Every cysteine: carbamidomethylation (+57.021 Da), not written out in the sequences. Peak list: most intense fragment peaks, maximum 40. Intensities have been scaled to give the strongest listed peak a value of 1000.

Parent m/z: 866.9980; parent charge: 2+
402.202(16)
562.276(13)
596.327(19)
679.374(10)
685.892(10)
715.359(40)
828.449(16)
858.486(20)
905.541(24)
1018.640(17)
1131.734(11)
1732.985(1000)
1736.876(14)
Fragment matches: b4 at 402.202, b7 at 715.359, b8 at 828.449, parent-NH3²⁺ at 858.486, y7 at 905.541, y8 at 1018.640, y9 at 1131.734, parent at 1732.985
ID: GKSEAEILAINK[hydroxyisobutyryl]VFK - 0.35
Neutral mass: 1731.981 Da

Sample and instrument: The specimen is from Mus musculus. The sample: material: kidney. The protease used was trypsin. The mass spectrometer was timsTOF Pro. Fragment peaks have been charge-reduced to 1+ wherever their charge could be determined.